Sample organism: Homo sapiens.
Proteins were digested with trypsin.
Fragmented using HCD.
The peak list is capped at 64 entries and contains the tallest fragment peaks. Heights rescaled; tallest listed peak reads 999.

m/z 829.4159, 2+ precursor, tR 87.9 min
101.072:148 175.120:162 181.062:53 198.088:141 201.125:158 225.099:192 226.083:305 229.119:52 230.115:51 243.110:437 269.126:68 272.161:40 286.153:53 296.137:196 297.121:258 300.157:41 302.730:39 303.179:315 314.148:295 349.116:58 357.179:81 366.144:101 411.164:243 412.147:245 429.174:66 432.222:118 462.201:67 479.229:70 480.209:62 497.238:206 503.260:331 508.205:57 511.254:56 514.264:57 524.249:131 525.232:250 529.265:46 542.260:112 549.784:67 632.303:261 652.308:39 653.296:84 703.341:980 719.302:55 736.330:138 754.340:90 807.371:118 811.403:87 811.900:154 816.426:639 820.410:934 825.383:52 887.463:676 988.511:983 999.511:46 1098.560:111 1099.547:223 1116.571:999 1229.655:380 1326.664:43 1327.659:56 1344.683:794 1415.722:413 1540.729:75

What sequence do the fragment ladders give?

Precursor m/z 829.4159, charge 2+, neutral mass 1656.817 Da.

y ladder from the C-terminus, baseline water + proton = 19.018:
y1 175.120: +156.102 = R
y2 303.179: +128.059 = Q
y3 432.222: +129.043 = E
y4 503.260: +71.038 = A
y5 632.303: +129.043 = E
y6 703.341: +71.038 = A
y7 816.426: +113.085 = L/I
y8 887.463: +71.037 = A
y9 988.511: +101.048 = T
y10 1116.571: +128.060 = Q
y11 1229.655: +113.084 = L/I
y12 1344.683: +115.028 = maybe D
y13 1415.722: +71.039 = A
From the final y ion to the whole peptide (MH+): 242.10 = a gap, perhaps N + Q

b ions in order from the N-terminus, measured from a proton (1.007):
b2 243.110: +242.103 = a gap, perhaps N + Q
b3 314.148: +71.038 = A
b4 429.174: +115.026 = maybe D
b5 542.260: +113.086 = L/I

From these steps alone: [242.103]A[115.026]LQTALAEAEQR. L stands for leucine or isoleucine, which have the same mass.

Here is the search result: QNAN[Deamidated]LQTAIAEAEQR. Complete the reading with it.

- QN: calculated 242.102, observed 242.103
- N[Deamidated]: calculated 115.027, observed 115.026
The peptide's calculated mass is 1656.807 Da.

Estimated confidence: 99%
Peaks accounted for: 175.120 is y1 | 303.179 is y2 | 432.222 is y3 | 503.260 is y4 | 632.303 is y5 | 703.341 is y6 | 816.426 is y7 | 887.463 is y8 | 988.511 is y9 | 1116.571 is y10 | 1229.655 is y11 | 1344.683 is y12 | 1415.722 is y13 | 243.110 is b2 | 314.148 is b3 | 429.174 is b4 | 542.260 is b5 | 1098.560 is y10-H2O | 1099.547 is y10-NH3 | 549.784 is y10-H2O^2 | 1326.664 is y12-H2O | 1327.659 is y12-NH3 | 225.099 is b2-H2O | 226.083 is b2-NH3 | 296.137 is b3-H2O | 297.121 is b3-NH3 | 411.164 is b4-H2O | 412.147 is b4-NH3 | 524.249 is b5-H2O | 525.232 is b5-NH3 | 652.308 is b6-H2O | 653.296 is b6-NH3 | 754.340 is b7-NH3 | 825.383 is b8-NH3 | 101.072 is a1 | 286.153 is a3 | 514.264 is a5 | 820.410 is precursor-H2O^2 | 201.125 is internal-N[Deamidated]L-CO | 229.119 is internal-N[Deamidated]L | 230.115 is internal-QT | 300.157 is internal-AN[Deamidated]L | 357.179 is internal-N[Deamidated]LQ